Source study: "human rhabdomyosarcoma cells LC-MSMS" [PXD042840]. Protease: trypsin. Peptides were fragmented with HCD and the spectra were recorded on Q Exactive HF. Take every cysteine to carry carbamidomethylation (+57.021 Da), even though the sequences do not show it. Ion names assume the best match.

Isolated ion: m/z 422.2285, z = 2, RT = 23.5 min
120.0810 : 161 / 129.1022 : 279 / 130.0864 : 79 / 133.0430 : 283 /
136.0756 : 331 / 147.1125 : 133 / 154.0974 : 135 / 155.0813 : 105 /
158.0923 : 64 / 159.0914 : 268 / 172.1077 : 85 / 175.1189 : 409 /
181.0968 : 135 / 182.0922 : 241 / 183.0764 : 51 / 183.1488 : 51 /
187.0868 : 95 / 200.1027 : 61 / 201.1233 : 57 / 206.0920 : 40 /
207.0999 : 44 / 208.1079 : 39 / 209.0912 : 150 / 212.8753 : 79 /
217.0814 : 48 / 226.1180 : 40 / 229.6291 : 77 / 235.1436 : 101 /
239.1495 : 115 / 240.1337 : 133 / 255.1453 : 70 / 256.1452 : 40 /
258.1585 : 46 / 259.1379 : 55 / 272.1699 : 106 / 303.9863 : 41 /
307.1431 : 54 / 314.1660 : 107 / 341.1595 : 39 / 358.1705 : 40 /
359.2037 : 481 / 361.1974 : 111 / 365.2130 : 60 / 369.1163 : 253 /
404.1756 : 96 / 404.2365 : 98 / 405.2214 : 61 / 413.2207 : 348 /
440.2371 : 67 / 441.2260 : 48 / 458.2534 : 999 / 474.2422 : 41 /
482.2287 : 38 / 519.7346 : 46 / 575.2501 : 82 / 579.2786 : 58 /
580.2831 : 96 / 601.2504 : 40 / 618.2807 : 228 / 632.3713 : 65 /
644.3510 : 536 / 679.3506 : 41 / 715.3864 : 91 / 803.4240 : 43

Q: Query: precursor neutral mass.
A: The calculation (m/z − 1.00728) × 2 returns 842.442 Da.

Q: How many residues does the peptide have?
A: 7 residues long.

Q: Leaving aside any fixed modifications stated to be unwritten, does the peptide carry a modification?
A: No, nothing to report.

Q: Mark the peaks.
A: 175.1189: y1, 272.1699: y2, 359.2037: y3, 644.3510: y5, 715.3864: y6, 200.1027: b2, 158.0923: y1-NH3, 255.1453: y2-NH3, 314.1660: y5-NH3²⁺, 182.0922: b2-H2O, 183.0764: b2-NH3, 172.1077: a2, 413.2207: prec-H2O²⁺, 159.0914: Imm-W

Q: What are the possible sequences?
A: QAWVSPR [0.98]